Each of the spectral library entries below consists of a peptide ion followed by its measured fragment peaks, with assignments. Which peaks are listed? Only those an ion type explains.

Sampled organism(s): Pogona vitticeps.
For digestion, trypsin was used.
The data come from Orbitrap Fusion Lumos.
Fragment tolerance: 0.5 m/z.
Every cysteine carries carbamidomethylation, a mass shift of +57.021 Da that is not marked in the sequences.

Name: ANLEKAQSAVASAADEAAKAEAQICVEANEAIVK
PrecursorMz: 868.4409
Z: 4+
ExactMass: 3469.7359
mass: [457.28, 506.91, 542.49, 566.94, 627.34, 657.35, 673.39, 744.45, 755.39, 850.20, 855.51, 873.47, 896.53, 913.50, 922.49, 972.50, 1012.66, 1022.71, 1049.70, 1058.27, 1079.82, 1083.58, 1104.63, 1113.81, 1115.73, 1132.57, 1151.28, 1170.65, 1194.88, 1230.05, 1241.62, 1245.64, 1698.88]
RelativeIntensity: [16, 18, 19, 12, 12, 14, 15, 37, 18, 13, 18, 76, 12, 51, 15, 71, 49, 17, 48, 15, 48, 29, 24, 100, 50, 96, 23, 39, 36, 23, 15, 42, 14]
label: ["b9++", "b10++", "b11++", "y10++", "b6+", "b14++", "y6+", "y7+", "b7+", "b18++", "y8-H2O+", "y8+", "b9-NH3+", "b9+", "y17++", "y9+", "b10+", "y19++", "b22++", "y31+++", "y20++", "b11+", "b23-H2O++", "b23++", "y21++", "y10+", "y22++", "b12+", "y23++", "y24++", "b13+", "y11+", "b18+"]
Posterior probability: 99%

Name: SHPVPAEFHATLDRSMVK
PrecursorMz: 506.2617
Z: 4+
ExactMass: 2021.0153
mass: [225.22, 475.36, 511.13, 534.91, 537.48, 578.97, 589.45, 600.25, 602.37, 717.63, 752.82, 801.69, 851.04, 1020.56]
RelativeIntensity: [27, 8, 11, 41, 8, 33, 8, 9, 11, 11, 12, 100, 8, 8]
label: ["b2+", "y8++", "y9++", "y14+++", "b10++", "b11-H2O++ or y10++", "b6+", "y16+++", "y5-H2O+", "y12++", "y13++", "y14++", "y15++", "y9+"]
Posterior probability: 99%

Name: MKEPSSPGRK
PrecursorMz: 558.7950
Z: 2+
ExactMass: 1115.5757
mass: [260.15, 286.22, 371.17, 389.28, 420.38, 457.37, 493.48, 544.37, 549.60, 631.37, 710.45, 728.45, 839.46, 857.45, 985.64]
RelativeIntensity: [13, 6, 6, 34, 16, 6, 13, 5, 19, 5, 4, 100, 7, 51, 5]
label: ["b2+", "y2-NH3+", "b3-H2O+", "b3+", "y8-H2O++", "y4+", "y9++", "y5+", "prec-H2O++", "y6+", "y7-H2O+", "y7+", "y8-H2O+", "y8+", "y9+"]
Posterior probability: 99%